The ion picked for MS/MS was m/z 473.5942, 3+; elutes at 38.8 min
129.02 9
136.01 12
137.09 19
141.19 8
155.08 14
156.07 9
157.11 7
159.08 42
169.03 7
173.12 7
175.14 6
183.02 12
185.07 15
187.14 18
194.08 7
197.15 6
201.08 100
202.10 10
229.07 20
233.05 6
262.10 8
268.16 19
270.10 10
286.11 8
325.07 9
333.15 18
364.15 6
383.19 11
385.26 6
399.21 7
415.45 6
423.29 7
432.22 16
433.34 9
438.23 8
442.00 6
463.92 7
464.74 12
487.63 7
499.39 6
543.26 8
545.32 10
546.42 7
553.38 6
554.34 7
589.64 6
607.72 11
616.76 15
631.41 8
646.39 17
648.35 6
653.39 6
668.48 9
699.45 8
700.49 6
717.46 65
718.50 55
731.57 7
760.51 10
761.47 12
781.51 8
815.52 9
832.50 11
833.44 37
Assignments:
y1-H2O: 137.09
y1: 155.08
a2: 159.08
b2-H2O: 169.03
b2: 187.14
y2: 270.10
y3: 383.19
y5: 553.38
y11^2+: 616.76
y6: 668.48
y7: 781.51
Peptide candidates:
#1 SVEEGK(+8)IDGIIDK(+8) [almost certain, 99%]
Modified residues: a heavy SILAC label on K6 and a heavy SILAC label on K13 | Mass error: -1.9 ppm | Intensity explained: 18% | Organism: Homo sapiens | Measured neutral mass: 1417.761 Da | Order not shown by the fragments: S1-V2, E3-K6, G9-I10

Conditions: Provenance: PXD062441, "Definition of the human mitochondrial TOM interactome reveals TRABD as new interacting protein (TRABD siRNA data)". The sample was sourced from Homo sapiens. Sample details: strain: HEK293 Flp-In T-REx; material: whole cell lysate; medium: SILAC DMEM high glucose with 10% dialyzed FBS; time: 72 h after siRNA transfection; silac mix: TRABD siRNA versus non-targeting siRNA. The digest was prepared with trypsin. Spectra were acquired by HCD fragmentation; the instrument was Orbitrap Ascend. Fragments were measured at unit resolution, so match them within 0.5 m/z.